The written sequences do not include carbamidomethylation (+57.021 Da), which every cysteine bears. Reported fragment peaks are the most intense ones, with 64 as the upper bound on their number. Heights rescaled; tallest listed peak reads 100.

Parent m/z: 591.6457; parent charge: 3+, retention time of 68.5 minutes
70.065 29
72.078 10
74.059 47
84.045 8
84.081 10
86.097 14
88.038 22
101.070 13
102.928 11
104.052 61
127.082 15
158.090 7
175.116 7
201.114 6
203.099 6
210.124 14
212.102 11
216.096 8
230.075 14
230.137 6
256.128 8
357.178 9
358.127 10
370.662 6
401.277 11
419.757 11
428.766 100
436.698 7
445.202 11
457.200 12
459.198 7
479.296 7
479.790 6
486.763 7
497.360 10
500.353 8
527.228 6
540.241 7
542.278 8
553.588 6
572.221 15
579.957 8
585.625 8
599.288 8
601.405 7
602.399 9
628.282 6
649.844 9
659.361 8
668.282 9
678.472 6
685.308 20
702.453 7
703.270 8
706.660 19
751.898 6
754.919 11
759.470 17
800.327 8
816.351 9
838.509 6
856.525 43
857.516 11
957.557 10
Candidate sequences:
1. NDQVDIMTPGTTVILR 0.99
PTMs: none
Cleavages seen: 13 of 15
Residues the ladder does not order: N1-D2
Assignments: 70.065 (immonium P); 72.078 (immonium V); 74.059 (immonium T); 84.045 (immonium Q-NH3); 86.097 (immonium L/I); 88.038 (immonium D); 101.070 (immonium Q); 104.052 (immonium M); 158.090 (y1-NH3); 175.116 (y1); 203.099 (internal TT); 230.075 (b2); 256.128 (internal TPG); 357.178 (internal TPGT); 358.127 (b3); 401.277 (y3); 419.757 (y8-H2O(2+)); 428.766 (y8(2+)); 457.200 (b4); 479.296 (y9(2+)); 500.353 (y4); 572.221 (b5); 601.405 (y5); 649.844 (y12-H2O(2+)); 668.282 (b6-NH3); 685.308 (b6); 702.453 (y6); 759.470 (y7); 816.351 (b7); 838.509 (y8-H2O); 856.525 (y8); 957.557 (y9)

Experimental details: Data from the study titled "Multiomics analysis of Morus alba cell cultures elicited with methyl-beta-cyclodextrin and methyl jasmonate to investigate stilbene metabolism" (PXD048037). In terms of species, the sample is from Morus alba. Sample conditions: material: suspension culture cells; extract: total protein, phenol extraction, tryptic digest. Enzyme: trypsin. Fragmentation by CID; spectra measured on 6550 iFunnel Q-TOF LC/MS.